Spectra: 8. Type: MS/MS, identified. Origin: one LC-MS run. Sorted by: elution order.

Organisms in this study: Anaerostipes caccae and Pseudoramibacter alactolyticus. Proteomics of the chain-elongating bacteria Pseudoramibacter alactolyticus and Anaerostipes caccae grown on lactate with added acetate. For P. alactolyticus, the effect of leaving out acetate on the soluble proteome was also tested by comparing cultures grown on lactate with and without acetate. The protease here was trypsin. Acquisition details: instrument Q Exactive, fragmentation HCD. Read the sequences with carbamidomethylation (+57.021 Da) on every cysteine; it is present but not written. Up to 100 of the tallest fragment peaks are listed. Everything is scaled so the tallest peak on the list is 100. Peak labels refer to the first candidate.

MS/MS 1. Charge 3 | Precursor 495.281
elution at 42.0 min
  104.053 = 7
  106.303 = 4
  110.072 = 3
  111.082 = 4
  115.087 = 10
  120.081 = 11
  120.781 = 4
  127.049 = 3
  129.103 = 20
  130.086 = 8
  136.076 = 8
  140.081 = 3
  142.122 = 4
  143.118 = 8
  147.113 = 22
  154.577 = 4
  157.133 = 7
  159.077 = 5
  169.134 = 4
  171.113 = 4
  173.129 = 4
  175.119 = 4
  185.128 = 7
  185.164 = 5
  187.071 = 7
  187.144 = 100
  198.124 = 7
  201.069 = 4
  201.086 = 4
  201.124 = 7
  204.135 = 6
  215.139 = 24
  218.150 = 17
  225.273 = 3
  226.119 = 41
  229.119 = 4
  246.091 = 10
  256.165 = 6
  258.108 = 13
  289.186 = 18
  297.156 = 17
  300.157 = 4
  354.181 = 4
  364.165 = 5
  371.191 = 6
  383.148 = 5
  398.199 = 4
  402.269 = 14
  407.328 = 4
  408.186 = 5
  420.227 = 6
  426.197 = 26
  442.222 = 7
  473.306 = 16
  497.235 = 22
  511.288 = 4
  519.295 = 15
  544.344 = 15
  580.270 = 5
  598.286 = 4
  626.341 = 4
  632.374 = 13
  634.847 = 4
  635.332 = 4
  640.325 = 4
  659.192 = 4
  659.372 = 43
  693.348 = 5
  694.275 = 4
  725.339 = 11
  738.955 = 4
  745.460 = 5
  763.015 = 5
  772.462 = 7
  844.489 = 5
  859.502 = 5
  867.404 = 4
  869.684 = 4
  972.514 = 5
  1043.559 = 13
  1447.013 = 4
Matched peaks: 147.113 y1, 218.150 y2, 289.186 y3, 402.269 y4, 473.306 y5, 544.344 y6, 659.372 y7, 772.462 y8, 1043.559 y11, 634.847 y13^2, 215.139 b2, 511.288 b5, 640.325 b6, 129.103 y1-H2O, 130.086 y1-NH3, 201.124 y2-NH3, 626.341 y13-NH3^2, 693.348 b7-H2O, 187.144 a2, 157.133 internal AL-CO, 159.077 internal DA-CO, 185.128 internal AL, 187.071 internal DA, 198.124 internal PQ-CO, 201.086 internal AE, 226.119 internal PQ, 229.119 internal LD, 256.165 internal AAL, 258.108 internal DAA, 297.156 internal PQA, 300.157 internal ALD, 371.191 internal ALDA, 426.197 internal PQAE, 497.235 internal PQAEA
Candidate: TIPQAEALDAALAAK with an M+1 precursor
How sure: 0.99
Alternative assignments: none
PTMs: none
Calculated mass: 1481.8090 Da
From protein: Adenylate kinase (adk, B0MGV8)
Position in protein: 89-103

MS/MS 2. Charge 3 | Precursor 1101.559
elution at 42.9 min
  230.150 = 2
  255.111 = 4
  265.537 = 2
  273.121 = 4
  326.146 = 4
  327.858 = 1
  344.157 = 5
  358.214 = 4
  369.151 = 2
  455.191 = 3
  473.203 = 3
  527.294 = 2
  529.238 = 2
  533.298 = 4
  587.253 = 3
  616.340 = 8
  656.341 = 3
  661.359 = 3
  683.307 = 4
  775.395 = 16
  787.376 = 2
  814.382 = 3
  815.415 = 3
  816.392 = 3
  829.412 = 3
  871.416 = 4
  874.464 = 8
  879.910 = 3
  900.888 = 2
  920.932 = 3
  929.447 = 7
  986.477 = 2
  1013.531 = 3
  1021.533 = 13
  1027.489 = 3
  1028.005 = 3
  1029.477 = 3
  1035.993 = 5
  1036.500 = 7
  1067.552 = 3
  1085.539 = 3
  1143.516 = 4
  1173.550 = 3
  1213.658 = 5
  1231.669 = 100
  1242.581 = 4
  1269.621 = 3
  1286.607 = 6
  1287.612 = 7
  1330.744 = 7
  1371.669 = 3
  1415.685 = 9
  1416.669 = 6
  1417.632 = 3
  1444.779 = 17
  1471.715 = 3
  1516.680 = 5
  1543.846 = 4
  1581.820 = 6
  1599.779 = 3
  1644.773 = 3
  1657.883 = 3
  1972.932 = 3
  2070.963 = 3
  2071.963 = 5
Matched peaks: 533.298 y5, 661.359 y6, 775.395 y7, 874.464 y8, 1021.533 y9, 1231.669 y11, 616.340 y11^2, 1330.744 y12, 1444.779 y13, 1543.846 y14, 1657.883 y15, 273.121 b3, 344.157 b4, 529.238 b6, 829.412 b9, 1286.607 b13, 1415.685 b14, 1516.680 b15, 787.376 b16^2, 1644.773 b17, 879.910 b18^2, 929.447 b19^2, 986.477 b20^2, 2070.963 b21, 1035.993 b21^2, 1213.658 y11-H2O, 255.111 b3-H2O, 326.146 b4-H2O, 455.191 b5-NH3, 683.307 b8-H2O, 814.382 b17-NH3^2, 920.932 b19-NH3^2, 1027.489 b21-NH3^2, 230.150 internal TK, 358.214 internal PLF, 587.253 internal PCTVE, 1036.500 b21^2 isotope, 1287.612 b13 isotope, 2071.963 b21 isotope
Candidate: GNTAQGATKPCTVETGANVNVPLFVNQGDTLK with an M+1 precursor
How sure: 0.99
Alternative assignments: none
PTMs: only the fixed ones
Calculated mass: 3300.6409 Da
From protein: Elongation factor P (efp, B0MDT4)
Position in protein: 142-173

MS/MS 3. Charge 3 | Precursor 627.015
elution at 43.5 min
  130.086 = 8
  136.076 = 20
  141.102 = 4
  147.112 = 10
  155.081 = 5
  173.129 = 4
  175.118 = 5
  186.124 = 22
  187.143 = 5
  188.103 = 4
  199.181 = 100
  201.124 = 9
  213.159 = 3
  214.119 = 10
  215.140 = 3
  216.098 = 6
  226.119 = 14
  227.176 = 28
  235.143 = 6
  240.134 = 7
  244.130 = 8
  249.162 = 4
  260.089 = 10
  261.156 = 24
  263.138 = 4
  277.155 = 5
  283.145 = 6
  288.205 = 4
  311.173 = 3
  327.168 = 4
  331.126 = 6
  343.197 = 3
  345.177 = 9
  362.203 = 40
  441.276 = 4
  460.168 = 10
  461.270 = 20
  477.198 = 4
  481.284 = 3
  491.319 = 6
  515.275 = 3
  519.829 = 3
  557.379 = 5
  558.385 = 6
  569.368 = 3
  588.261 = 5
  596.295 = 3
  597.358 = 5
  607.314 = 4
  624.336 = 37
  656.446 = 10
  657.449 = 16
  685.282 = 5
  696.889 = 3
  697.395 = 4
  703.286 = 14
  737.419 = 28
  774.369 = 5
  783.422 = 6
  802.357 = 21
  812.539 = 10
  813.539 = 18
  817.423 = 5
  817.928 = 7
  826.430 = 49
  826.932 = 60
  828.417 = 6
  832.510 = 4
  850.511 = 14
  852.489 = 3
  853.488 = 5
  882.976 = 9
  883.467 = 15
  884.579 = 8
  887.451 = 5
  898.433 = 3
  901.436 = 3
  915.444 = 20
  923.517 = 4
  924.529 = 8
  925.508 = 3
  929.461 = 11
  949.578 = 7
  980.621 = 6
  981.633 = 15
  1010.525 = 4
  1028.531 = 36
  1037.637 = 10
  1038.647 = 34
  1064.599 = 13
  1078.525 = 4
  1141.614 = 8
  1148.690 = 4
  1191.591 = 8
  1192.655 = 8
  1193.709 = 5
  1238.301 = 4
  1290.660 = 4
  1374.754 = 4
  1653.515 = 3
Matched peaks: 147.112 y1, 261.156 y2, 362.203 y3, 461.270 y4, 624.336 y5, 737.419 y6, 850.511 y7, 949.578 y8, 1064.599 y9, 696.889 y12^2, 826.430 y15^2, 882.976 y16^2, 227.176 b2, 929.461 b9, 1028.531 b10, 1141.614 b11, 130.086 y1-NH3, 244.130 y2-NH3, 345.177 y3-NH3, 607.314 y5-NH3, 1374.754 y12-H2O, 817.423 y15-H2O^2, 817.928 y15-NH3^2, 1010.525 b10-H2O, 199.181 a2, 173.129 internal IS-CO, 188.103 internal TN-CO, 201.124 internal IS, 213.159 internal VI, 216.098 internal TN, 235.143 internal YV-CO, 249.162 internal IY-CO, 260.089 internal SGD, 263.138 internal YV, 277.155 internal IY, 331.126 internal SGDA, 343.197 internal KDV, 136.076 Imm-Y, 697.395 y12^2 isotope, 826.932 y15^2 isotope
Candidate: IISGDAEKDVIIYVTNK with an M+1 precursor
How sure: 0.99
Alternative assignments: none
PTMs: none
Calculated mass: 1877.0146 Da
From protein: Beta sliding clamp (dnaN, B0MGR3)
Position in protein: 205-221

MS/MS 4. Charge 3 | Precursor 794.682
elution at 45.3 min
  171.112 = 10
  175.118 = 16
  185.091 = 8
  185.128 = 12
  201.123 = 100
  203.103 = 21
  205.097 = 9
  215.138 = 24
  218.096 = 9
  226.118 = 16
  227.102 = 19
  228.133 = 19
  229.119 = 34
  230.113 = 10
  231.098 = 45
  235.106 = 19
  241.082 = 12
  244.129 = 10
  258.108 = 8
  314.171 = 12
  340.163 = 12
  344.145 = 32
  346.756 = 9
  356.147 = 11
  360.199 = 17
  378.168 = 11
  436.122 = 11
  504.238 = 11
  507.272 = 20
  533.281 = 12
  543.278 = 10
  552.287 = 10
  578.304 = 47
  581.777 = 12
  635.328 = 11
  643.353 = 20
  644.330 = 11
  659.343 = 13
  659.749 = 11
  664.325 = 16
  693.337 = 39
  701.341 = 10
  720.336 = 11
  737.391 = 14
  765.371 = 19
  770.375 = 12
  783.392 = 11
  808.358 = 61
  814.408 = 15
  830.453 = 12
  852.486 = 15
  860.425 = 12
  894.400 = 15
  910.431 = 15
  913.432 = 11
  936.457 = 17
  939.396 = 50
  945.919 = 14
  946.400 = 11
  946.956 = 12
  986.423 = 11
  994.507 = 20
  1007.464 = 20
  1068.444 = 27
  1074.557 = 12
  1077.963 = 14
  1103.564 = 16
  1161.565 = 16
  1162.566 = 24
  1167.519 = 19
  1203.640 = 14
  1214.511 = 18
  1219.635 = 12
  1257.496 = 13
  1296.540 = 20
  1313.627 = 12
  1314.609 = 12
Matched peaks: 175.118 y1, 360.199 y4, 507.272 y5, 578.304 y6, 693.337 y7, 808.358 y8, 939.396 y9, 1068.444 y10, 1167.519 y11, 1296.540 y12, 945.919 y17^2, 229.119 b2, 344.145 b3, 1214.511 b10, 201.123 a2
Candidate: DIDFSTYDKEVEMN[Deamidated]DAFGAGR with an M+1 precursor
How sure: 0.90
Alternative assignments: none
PTMs: deamidation on N14
Calculated mass: 2380.0165 Da
From protein: 4Fe-4S binding domain protein (ANACAC_03651, B0MJ46)
Position in protein: 378-398

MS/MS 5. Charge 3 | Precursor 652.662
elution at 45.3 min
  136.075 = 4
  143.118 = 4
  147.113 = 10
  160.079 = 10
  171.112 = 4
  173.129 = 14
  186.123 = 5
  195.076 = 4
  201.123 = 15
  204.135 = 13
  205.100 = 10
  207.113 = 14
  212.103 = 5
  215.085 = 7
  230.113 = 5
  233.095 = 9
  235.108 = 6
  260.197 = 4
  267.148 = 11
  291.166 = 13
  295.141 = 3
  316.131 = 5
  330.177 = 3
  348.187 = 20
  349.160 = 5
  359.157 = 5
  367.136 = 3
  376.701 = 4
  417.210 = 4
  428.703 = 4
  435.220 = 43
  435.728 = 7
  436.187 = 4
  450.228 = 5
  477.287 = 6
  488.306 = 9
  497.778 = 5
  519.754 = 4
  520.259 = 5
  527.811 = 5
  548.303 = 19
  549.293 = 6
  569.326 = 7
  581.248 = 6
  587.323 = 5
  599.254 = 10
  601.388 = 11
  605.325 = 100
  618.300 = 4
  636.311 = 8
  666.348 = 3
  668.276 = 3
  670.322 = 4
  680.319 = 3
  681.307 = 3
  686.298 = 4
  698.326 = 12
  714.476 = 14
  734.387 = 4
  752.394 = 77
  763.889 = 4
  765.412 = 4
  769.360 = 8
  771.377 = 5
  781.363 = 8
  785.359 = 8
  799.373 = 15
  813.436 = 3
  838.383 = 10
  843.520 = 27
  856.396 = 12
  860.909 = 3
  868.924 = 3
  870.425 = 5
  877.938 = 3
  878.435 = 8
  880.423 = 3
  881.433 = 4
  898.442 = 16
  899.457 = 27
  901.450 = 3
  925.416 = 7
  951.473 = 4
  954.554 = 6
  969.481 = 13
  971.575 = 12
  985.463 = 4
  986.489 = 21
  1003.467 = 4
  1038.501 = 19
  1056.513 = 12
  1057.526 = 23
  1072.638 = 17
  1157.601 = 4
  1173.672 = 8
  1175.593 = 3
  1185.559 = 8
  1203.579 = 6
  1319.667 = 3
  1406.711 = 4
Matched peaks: 147.113 y1, 204.135 y2, 291.166 y3, 348.187 y4, 435.220 y5, 548.303 y6, 605.325 y7, 752.394 y8, 376.701 y8^2, 899.457 y9, 986.489 y10, 1057.526 y11, 1319.667 y13, 1406.711 y14, 877.938 y17^2, 201.123 b2, 636.311 b6, 799.373 b7, 898.442 b8, 969.481 b9, 1056.513 b10, 1203.579 b11, 186.123 y2-H2O, 330.177 y4-H2O, 417.210 y5-H2O, 734.387 y8-H2O, 520.259 y11-H2O^2, 868.924 y17-H2O^2, 618.300 b6-H2O, 781.363 b7-H2O, 880.423 b8-H2O, 951.473 b9-H2O, 1038.501 b10-H2O, 519.754 b10-H2O^2, 1185.559 b11-H2O, 173.129 a2, 771.377 a7, 1175.593 a11, 143.118 internal VA-CO, 171.112 internal VA, 207.113 internal SF-CO, 212.103 internal PN, 235.108 internal SF, 349.160 internal PNH, 599.254 internal PNHSY, 698.326 internal PNHSYV, 136.075 Imm-Y, 878.435 y17^2 isotope, 881.433 b8-H2O isotope
Candidate: LSPNHSYVASFFGLSGSGK with an M+1 precursor
How sure: 0.99
Alternative assignments: none
PTMs: none
Calculated mass: 1953.9585 Da
From protein: phosphoenolpyruvate carboxykinase (ATP) (ANACAC_02536, B0MFK0)
Position in protein: 246-264

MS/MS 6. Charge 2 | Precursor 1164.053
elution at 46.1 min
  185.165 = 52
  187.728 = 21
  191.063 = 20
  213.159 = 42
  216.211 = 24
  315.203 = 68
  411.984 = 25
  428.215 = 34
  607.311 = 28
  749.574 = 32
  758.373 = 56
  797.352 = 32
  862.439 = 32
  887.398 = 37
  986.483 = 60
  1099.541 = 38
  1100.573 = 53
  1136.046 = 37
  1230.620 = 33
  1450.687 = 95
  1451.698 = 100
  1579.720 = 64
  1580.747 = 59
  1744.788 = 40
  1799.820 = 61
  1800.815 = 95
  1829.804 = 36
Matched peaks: 315.203 y3, 758.373 y7, 887.398 y8, 986.483 y9, 1099.541 y10, 1230.620 y11, 1450.687 y13, 1579.720 y14, 1799.820 y16, 213.159 b2, 185.165 a2, 428.215 internal LENA, 1451.698 y13 isotope, 1800.815 y16 isotope
Candidate: VLENAGYEGYMLVEAEQDPAK with an M+1 precursor
How sure: 0.98
Alternative assignments: none
PTMs: none
Calculated mass: 2325.0835 Da
From protein: Inosose dehydratase (iolE, B0MFL3)
Position in protein: 259-279

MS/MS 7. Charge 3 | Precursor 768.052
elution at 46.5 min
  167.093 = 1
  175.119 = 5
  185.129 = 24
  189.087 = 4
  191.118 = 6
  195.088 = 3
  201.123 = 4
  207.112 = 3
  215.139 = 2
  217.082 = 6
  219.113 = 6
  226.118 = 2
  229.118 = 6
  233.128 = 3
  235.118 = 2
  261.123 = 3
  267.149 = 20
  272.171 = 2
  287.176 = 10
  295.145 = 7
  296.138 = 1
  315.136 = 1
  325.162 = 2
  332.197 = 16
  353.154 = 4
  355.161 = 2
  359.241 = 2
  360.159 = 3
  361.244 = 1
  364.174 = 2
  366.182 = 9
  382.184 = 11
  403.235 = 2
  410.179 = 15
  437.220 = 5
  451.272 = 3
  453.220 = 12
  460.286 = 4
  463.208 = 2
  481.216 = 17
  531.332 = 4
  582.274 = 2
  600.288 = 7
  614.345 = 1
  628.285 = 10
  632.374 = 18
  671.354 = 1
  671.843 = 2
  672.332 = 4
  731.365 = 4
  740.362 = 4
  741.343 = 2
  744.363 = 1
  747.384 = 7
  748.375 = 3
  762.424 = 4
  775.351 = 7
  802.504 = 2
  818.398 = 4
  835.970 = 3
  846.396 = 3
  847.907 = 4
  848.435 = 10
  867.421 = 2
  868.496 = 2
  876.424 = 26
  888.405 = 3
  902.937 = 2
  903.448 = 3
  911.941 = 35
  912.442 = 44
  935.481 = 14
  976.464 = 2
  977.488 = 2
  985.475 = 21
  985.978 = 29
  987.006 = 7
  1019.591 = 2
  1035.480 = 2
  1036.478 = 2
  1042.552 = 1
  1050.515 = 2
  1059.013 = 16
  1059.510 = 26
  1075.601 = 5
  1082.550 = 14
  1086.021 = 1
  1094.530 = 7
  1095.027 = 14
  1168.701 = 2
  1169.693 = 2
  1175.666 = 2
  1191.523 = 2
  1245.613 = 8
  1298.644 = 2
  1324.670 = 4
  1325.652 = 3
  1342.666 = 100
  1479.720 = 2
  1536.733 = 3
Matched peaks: 175.119 y1, 359.241 y3, 460.286 y4, 531.332 y5, 632.374 y6, 935.481 y9, 1082.550 y10, 1245.613 y11, 1342.666 y12, 671.843 y12^2, 1479.720 y13, 740.362 y13^2, 1536.733 y14, 847.907 y16^2, 876.424 y17^2, 911.941 y18^2, 985.475 y19^2, 1059.013 y20^2, 1094.530 y21^2, 185.129 b2, 332.197 b3, 1324.670 y12-H2O, 1325.652 y12-NH3, 731.365 y13-H2O^2, 867.421 y17-H2O^2, 902.937 y18-H2O^2, 976.464 y19-H2O^2, 1086.021 y21-NH3^2, 747.384 b8-H2O, 167.093 internal GH-CO, 189.087 internal ST, 191.118 internal AF-CO, 195.088 internal GH, 217.082 internal TD, 219.113 internal AF, 233.128 internal PY-CO, 235.118 internal HP, 261.123 internal PY, 267.149 internal FF-CO, 295.145 internal FF, 296.138 internal TGH, 353.154 internal GTGH, 366.182 internal AFF, 437.220 internal AFFA, 912.442 y18^2 isotope, 985.978 y19^2 isotope, 1059.510 y20^2 isotope, 1095.027 y21^2 isotope
Candidate: IAFFAGGTGHPYFSTDTATALR with an M+1 precursor
How sure: 0.99
Alternative assignments: none
PTMs: none
Calculated mass: 2300.1226 Da
From protein: Uridylate kinase (pyrH, B0MD61)
Position in protein: 129-150

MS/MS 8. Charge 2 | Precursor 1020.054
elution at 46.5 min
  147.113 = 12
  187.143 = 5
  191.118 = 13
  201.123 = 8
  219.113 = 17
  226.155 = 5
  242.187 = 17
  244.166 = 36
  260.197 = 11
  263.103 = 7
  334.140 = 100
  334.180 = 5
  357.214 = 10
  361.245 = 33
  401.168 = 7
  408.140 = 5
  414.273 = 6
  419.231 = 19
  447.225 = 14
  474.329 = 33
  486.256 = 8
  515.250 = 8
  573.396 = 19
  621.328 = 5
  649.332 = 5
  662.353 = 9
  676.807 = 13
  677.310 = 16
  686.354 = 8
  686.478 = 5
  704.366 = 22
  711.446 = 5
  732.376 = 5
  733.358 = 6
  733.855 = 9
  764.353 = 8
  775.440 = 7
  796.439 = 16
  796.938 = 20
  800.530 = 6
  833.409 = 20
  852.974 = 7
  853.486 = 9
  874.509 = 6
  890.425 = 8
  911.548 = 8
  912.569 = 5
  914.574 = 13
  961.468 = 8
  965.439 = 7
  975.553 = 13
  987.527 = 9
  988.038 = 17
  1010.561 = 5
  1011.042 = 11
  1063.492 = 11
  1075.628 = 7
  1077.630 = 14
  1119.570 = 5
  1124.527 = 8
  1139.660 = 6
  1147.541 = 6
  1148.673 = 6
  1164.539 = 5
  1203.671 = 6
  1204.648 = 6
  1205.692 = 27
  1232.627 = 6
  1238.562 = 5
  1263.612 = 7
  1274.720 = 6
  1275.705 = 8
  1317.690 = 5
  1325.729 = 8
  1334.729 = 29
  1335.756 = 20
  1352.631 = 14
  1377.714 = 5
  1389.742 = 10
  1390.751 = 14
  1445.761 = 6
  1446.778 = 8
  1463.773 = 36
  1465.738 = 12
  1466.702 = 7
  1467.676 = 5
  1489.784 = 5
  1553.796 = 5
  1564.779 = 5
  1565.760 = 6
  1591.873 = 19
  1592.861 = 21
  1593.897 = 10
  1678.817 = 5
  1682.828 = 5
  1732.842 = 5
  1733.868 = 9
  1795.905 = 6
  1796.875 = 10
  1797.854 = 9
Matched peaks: 147.113 y1, 260.197 y2, 361.245 y3, 474.329 y4, 573.396 y5, 686.478 y6, 800.530 y7, 914.574 y8, 1077.630 y9, 1148.673 y10, 1205.692 y11, 1334.729 y12, 1463.773 y13, 1591.873 y14, 796.439 y14^2, 852.974 y15^2, 219.113 b2, 334.140 b3, 447.225 b4, 704.366 b6, 833.409 b7, 890.425 b8, 961.468 b9, 1124.527 b10, 1238.562 b11, 1352.631 b12, 676.807 b12^2, 733.358 b13^2, 1564.779 b14, 242.187 y2-H2O, 1317.690 y12-NH3, 1445.761 y13-H2O, 686.354 b6-H2O, 191.118 a2, 419.231 a4, 1011.042 precursor-NH3^2, 263.103 internal FD, 357.214 internal DIK, 486.256 internal DIKE, 677.310 b12^2 isotope, 733.855 b13^2 isotope, 796.938 y14^2 isotope
Candidate: AFDIKEEGAYNNIVITLK with an M+1 precursor
How sure: 0.99
Alternative assignments: none
PTMs: none
Calculated mass: 2037.0783 Da
From protein: Small ribosomal subunit protein uS8 (rpsH, B0MGV1)
Position in protein: 48-65